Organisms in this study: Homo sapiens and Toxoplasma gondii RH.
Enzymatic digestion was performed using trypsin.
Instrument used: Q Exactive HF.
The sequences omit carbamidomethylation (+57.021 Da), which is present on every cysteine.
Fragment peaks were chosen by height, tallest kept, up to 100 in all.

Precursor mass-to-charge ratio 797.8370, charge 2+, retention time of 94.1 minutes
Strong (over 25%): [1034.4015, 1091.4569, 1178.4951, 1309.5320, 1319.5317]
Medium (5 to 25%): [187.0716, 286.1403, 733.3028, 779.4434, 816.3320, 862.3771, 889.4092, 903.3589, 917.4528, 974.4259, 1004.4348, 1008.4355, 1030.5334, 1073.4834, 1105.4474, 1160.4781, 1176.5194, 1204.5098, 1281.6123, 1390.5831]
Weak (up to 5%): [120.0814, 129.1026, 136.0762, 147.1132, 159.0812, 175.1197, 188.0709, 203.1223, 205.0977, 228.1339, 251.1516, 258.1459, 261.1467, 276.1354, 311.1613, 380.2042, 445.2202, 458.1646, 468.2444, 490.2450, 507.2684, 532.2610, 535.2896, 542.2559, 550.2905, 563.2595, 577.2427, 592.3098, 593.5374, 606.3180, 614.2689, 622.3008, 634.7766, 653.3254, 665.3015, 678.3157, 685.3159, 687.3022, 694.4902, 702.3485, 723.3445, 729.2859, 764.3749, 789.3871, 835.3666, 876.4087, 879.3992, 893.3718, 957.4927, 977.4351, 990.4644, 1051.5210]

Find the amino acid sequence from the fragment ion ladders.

Given a precursor m/z of 797.8370 and a charge of 2+, the neutral mass equals 1593.659 Da.

Reading from the C-terminal end, the y series starts at water plus a proton (19.018):
y1 205.0977: +186.0799 = W
y2 276.1354: +71.0377 = A
y? 733.3028: +457.1674 = unidentified residues
y? 889.4092: +156.1064 = R
y? 1004.4348: +115.0256 = D
y? 1091.4569: +87.0221 = S
y? 1178.4951: +87.0382 = S
y? 1309.5320: +131.0369 = M
Final y -> MH+: 285.13 = a gap (could be E + R, or V + W, in either order)

b-ion series, N-terminus onward, starting at 1.007 (a proton):
b? 187.0716: +186.0643 = a gap (could be W, or A + D, or E + G, in either order)
b? 286.1403: +99.0687 = V
b? 862.3771: +576.2368 = unidentified residues
b? 1073.4834: +211.1063 = a gap (could be N + P, in either order)
b? 1204.5098: +131.0264 = M
b? 1319.5317: +115.0219 = D
b? 1390.5831: +71.0514 = A
From the final b ion to the whole peptide (MH+ minus water): 186.07 = W

Putting the steps together: <gap 186.0643>VMSSDR<gap 211.1063>MDAW. This is not a full sequence.

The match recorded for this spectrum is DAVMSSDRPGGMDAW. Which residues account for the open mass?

DA weighs 186.064, for the gap of 186.0643.
PGG weighs 211.096, for the gap of 211.1063.
Total: 1593.655 Da calculated, 1593.659 Da from the precursor.

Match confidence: 99%
Ion assignments: y1 (205.0977), y2 (276.1354), y7 (733.3028), y8 (889.4092), y9 (1004.4348), y10 (1091.4569), y11 (1178.4951), y12 (1309.5320), b2 (187.0716), b3 (286.1403), b8 (862.3771), b11 (1073.4834), b12 (1204.5098), b13 (1319.5317), b14 (1390.5831), y11-H2O (1160.4781), a3 (258.1459), a12 (1176.5194)